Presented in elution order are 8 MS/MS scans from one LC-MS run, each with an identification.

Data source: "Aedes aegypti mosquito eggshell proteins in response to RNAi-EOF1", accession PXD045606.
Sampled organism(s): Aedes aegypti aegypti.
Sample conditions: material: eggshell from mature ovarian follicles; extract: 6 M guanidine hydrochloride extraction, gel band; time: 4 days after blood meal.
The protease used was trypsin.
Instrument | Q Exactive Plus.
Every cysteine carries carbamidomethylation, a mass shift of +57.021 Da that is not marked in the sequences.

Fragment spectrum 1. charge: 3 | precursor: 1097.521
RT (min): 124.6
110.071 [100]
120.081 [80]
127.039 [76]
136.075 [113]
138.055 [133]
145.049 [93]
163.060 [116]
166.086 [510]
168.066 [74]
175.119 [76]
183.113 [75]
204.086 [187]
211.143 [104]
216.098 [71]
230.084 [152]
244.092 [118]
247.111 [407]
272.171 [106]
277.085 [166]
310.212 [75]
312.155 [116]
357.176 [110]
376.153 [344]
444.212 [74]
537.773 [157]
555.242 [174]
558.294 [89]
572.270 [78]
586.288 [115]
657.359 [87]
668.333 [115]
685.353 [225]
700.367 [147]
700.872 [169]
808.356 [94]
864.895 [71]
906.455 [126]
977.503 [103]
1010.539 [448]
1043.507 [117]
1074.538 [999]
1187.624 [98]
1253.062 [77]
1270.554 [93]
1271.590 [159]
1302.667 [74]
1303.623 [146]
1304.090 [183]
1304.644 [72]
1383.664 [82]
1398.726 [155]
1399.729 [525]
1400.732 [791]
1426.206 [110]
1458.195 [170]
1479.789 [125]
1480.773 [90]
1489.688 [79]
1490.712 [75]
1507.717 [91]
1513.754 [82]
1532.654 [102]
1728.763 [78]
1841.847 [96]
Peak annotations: 110.071 H immonium; 136.075 Y immonium; 183.113 b2-CH4SO; 247.111 b2; 310.212 int. PLV; 312.155 b3-CH4SO; 376.153 b3; 537.773 y9++; 558.294 a5; 586.288 b5; 657.359 a6; 685.353 b6; 906.455 y7; 977.503 y8; 1010.539 y9-CH4SO; 1074.538 y9; 1187.624 y10; 1253.062 y21++; 1303.623 y22++; 1426.206 y25-CH4SO++; 1458.195 y25++
Match: VM(+15.99)EPLVTGECETHYDVNLIPAYM(+15.99)IQAHK (90%)
PTMs: oxidation on M2 and oxidation on M23 | Intensity explained: 40% | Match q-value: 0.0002

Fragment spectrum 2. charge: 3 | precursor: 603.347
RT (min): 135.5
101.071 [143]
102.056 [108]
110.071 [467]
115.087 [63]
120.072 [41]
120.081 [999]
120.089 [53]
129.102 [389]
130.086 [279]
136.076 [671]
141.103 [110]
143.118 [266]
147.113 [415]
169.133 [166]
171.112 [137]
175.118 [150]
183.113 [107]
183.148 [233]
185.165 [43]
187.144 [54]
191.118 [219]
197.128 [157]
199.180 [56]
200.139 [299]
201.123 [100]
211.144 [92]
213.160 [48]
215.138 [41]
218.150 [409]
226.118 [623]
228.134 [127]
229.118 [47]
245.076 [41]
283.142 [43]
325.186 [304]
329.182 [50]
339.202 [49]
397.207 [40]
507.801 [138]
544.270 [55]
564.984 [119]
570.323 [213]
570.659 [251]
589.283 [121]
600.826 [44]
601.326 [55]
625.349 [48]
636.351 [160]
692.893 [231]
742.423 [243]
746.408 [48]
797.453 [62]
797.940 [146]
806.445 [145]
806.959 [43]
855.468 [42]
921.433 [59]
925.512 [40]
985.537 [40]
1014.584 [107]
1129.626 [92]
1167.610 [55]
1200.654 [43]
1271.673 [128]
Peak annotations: 101.071 Q immonium; 102.056 E immonium; 129.102 y1-H2O; 130.086 y1-NH3; 147.113 y1; 169.133 a2; 197.128 b2; 200.139 y2-H2O; 201.123 y2-NH3; 218.150 y2; 325.186 b3; 329.182 y3-H2O; 507.801 y9++; 570.323 y16+++; 570.659 y16+++ isotope; 600.826 y11++; 601.326 y11++ isotope; 636.351 y12++; 692.893 y13++; 742.423 y14++; 797.453 y15-H2O++; 797.940 y15-NH3++; 806.445 y15++; 1014.584 y9; 1129.626 y10; 1200.654 y11; 1271.673 y12
Match: VPQVIAADGLIRDLEAK (99%)
PTMs: none | Intensity explained: 47% | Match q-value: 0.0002

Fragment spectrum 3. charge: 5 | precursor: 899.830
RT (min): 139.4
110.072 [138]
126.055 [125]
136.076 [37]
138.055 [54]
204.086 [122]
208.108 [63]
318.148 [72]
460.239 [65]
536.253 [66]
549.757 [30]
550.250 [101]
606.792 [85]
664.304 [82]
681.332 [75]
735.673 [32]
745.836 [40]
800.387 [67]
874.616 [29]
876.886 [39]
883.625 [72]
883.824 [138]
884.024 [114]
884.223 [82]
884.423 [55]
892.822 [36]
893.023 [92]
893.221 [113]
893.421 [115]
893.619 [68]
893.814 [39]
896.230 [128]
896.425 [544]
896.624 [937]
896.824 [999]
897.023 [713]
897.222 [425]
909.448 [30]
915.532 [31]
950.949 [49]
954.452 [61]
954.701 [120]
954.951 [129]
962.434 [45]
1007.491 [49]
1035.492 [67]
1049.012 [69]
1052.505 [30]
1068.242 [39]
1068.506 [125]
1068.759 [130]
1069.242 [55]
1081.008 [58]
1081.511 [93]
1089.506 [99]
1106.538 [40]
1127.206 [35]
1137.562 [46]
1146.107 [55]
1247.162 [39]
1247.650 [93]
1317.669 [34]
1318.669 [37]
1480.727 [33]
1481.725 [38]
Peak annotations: 110.072 H immonium; 136.076 Y immonium; 208.108 b2-H2O; 460.239 y8++; 549.757 b10-H2O++; 550.250 b10-NH3++; 606.792 b11-NH3++; 664.304 b6-NH3; 681.332 b6; 745.836 b13-NH3++; 800.387 y13++; 876.886 b15-NH3++; 896.230 prec-H2O^5; 896.425 prec-NH3^5; 896.624 prec-NH3^5 isotope; 896.824 prec-NH3^5 2nd isotope; 897.023 prec-NH3^5 3rd isotope; 909.448 y23+++; 950.949 y16++; 962.434 b9-NH3; 1007.491 y17++; 1049.012 y18-CH4SO++; 1081.008 y18++; 1081.511 y18++ isotope; 1089.506 y27+++; 1127.206 y28+++
Match: QPPSRDPNSHLYDFDLTTHIM(+15.99)LVSDWLHEDAAERYPGR (90%)
PTMs: oxidation on M21 | Intensity explained: 60% | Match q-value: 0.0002

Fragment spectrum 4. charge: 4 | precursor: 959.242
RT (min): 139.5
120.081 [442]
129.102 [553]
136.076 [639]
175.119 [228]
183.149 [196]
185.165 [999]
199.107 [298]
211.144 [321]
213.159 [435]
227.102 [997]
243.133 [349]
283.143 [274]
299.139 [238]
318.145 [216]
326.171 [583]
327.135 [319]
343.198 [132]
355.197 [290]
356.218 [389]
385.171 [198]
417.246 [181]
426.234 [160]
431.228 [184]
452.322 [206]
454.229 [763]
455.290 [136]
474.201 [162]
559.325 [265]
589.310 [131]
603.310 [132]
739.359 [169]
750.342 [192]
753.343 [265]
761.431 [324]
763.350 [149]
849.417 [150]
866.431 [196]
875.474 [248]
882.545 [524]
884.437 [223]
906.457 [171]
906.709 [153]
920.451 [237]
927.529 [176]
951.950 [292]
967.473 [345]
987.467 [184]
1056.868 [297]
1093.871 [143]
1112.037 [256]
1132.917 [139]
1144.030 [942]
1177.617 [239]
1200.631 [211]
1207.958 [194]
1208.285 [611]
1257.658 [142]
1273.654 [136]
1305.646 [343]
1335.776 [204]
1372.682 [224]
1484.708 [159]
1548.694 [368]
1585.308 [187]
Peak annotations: 136.076 Y immonium; 175.119 y1; 185.165 a2; 213.159 b2; 318.145 int. PGY; 326.171 int. PEV; 355.197 int. PEK; 385.171 int. PSEA; 417.246 y3; 426.234 int. APEK; 431.228 int. PGYL; 452.322 int. LKPL; 454.229 int. PEVQ; 474.201 int. SWEA; 559.325 int. PGYLK; 603.310 y5; 750.342 y6; 849.417 y7; 920.451 y8; 951.950 y16++; 987.467 y17++; 1056.868 y28+++; 1112.037 y20-CH4SO++; 1144.030 y20++; 1177.617 b32+++; 1305.646 y23++; 1484.708 y13-CH4SO; 1548.694 y13
Match: VLPEVQPGYLKPLIPSEAPEKPESWEAVM(+15.99)ADIER (90%)
PTMs: oxidation on M29 | Intensity explained: 48% | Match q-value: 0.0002

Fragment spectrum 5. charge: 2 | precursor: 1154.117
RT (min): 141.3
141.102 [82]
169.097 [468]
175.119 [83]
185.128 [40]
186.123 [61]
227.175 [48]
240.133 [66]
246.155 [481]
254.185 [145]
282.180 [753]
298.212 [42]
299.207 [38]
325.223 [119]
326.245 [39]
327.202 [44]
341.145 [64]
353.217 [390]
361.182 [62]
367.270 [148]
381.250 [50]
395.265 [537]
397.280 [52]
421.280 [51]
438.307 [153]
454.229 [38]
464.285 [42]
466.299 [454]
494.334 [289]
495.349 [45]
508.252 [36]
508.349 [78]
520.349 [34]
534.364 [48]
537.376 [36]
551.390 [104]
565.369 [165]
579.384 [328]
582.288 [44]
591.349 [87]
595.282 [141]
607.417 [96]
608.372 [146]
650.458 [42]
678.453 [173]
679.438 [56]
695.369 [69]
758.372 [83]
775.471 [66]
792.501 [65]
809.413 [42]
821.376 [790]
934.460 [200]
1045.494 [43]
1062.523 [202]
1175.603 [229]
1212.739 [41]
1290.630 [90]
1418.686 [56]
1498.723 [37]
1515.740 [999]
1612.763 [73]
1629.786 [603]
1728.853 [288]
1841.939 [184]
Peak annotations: 141.102 int. AP-CO; 169.097 int. AP; 175.119 y1; 185.128 b2; 227.175 int. IL; 240.133 int. APA; 246.155 y2; 254.185 a3; 282.180 b3; 298.212 int. AIL; 325.223 a4; 326.245 int. ILV; 327.202 int. LVN; 341.145 int. PQD; 353.217 b4; 361.182 y3; 395.265 int. PAIL; 397.280 int. AILV; 438.307 a5; 454.229 int. PQDI; 466.299 b5; 494.334 int. PAILV; 508.252 y4; 551.390 a6; 579.384 b6; 582.288 int. PQDIQ; 595.282 y5; 608.372 int. PAILVN; 650.458 a7; 678.453 b7; 695.369 int. PQDIQL; 758.372 y13++; 775.471 b8-NH3; 792.501 b8; 821.376 y7; 934.460 y8; 1045.494 y9-NH3; 1062.523 y9; 1175.603 y10; 1290.630 y11; 1418.686 y12; 1498.723 y13-NH3; 1515.740 y13; 1612.763 y14-NH3; 1629.786 y14; 1728.853 y15; 1841.939 y16
Match: LAPAILVNPQDIQLPESFDAR (99%)
PTMs: none | Intensity explained: 89% | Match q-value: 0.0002

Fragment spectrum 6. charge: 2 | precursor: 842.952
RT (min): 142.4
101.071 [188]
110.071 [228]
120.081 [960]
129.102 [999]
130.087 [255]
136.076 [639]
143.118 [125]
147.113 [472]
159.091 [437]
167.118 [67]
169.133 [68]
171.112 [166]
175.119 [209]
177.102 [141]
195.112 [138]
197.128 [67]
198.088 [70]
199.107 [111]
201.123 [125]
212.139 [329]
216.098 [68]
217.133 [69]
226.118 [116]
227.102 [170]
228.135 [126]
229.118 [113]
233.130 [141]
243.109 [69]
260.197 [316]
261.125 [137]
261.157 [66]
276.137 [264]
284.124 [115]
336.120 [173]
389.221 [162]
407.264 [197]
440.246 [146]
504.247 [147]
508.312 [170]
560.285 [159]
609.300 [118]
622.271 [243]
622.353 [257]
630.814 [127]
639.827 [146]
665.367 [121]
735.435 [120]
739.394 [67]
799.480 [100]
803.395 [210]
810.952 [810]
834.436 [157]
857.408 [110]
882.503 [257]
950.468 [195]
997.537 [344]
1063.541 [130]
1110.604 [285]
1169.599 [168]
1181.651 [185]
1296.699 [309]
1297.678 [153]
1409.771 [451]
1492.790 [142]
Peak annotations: 120.081 F immonium; 129.102 y1-H2O; 130.087 y1-NH3; 147.113 y1; 198.088 int. NT-H2O; 201.123 int. LD-CO; 212.139 b2-CH4SO; 216.098 int. NT; 228.135 int. LN; 229.118 int. LD; 233.130 int. M(+15.99)L-CO; 260.197 y2; 261.125 int. M(+15.99)L; 261.157 int. FL; 276.137 b2; 389.221 b3; 407.264 y3; 440.246 b4-CH4SO; 504.247 b4; 508.312 y4; 622.353 y5; 630.814 b11-H2O++; 639.827 b11++; 735.435 y6; 739.394 b7-CH4SO; 803.395 b7; 810.952 prec-CH4SO++; 834.436 prec-NH3++; 882.503 y7; 950.468 b8; 997.537 y8; 1063.541 b9; 1110.604 y9; 1181.651 y10; 1296.699 y11; 1409.771 y12
Match: KM(+15.99)LDALDFLNTFLK (99%)
PTMs: oxidation on M2 | Intensity explained: 67% | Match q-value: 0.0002

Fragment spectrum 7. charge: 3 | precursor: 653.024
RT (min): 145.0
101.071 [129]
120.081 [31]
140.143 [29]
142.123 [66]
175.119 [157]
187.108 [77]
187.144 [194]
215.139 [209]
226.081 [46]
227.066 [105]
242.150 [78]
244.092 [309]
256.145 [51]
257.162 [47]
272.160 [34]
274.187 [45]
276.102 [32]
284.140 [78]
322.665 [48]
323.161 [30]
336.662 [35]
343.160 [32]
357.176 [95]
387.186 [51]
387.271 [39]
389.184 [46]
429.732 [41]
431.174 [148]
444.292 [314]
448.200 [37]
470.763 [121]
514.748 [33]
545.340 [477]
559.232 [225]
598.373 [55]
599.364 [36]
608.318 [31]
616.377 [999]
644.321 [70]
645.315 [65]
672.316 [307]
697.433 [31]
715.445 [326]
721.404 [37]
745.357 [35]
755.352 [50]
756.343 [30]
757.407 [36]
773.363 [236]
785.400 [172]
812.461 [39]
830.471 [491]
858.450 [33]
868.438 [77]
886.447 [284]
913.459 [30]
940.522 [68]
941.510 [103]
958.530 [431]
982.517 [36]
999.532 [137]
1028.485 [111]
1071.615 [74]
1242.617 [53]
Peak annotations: 101.071 Q immonium; 175.119 y1; 187.144 a2; 215.139 b2; 242.150 int. QL; 244.092 int. QD; 256.145 int. PW-CO; 257.162 y2-NH3; 272.160 int. VAT; 274.187 y2; 276.102 int. M(+15.99)Q; 284.140 int. PW; 343.160 int. QDV; 357.176 int. IQD; 387.186 int. DVAT; 387.271 y3; 389.184 int. M(+15.99)QL; 431.174 int. PWM(+15.99); 444.292 y4; 470.763 y9-H2O++; 545.340 y5; 559.232 int. PWM(+15.99)Q; 616.377 y6; 672.316 int. PWM(+15.99)QL; 697.433 y7-H2O; 715.445 y7; 755.352 b6-H2O; 756.343 b6-NH3; 773.363 b6; 785.400 int. PWM(+15.99)QLI; 812.461 y8-H2O; 830.471 y8; 858.450 a7; 868.438 b7-H2O; 886.447 b7; 940.522 y9-H2O; 941.510 y9-NH3; 958.530 y9; 999.532 b8; 1071.615 y10; 1242.617 b10
Match: ITPWM(+15.99)QLIQDVATGLVR (99%)
PTMs: oxidation on M5 | Intensity explained: 86% | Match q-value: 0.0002

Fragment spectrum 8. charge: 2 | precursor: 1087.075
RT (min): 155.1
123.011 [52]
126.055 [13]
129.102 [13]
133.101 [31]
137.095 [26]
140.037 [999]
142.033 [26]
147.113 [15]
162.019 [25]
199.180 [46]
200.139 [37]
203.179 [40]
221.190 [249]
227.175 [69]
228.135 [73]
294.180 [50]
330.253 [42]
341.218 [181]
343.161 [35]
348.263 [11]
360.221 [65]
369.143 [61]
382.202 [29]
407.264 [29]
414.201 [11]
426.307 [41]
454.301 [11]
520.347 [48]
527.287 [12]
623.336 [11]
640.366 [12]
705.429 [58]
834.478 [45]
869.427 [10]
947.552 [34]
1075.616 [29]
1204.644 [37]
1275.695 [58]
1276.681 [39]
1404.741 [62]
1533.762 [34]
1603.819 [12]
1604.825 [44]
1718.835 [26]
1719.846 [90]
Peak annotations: 129.102 y1-H2O; 147.113 y1; 199.180 a2; 227.175 b2; 294.180 y2; 341.218 b3; 343.161 int. NID; 407.264 y3; 414.201 int. NIDA; 426.307 a4; 454.301 b4; 520.347 y4; 623.336 b6-NH3; 640.366 b6; 705.429 y6; 834.478 y7; 947.552 y8; 1075.616 y9; 1204.644 y10; 1275.695 y11; 1404.741 y12; 1533.762 y13; 1604.825 y14; 1719.846 y15
Match: LLNIDAEEAEQLEGQLLFK (99%)
PTMs: none | Intensity explained: 36% | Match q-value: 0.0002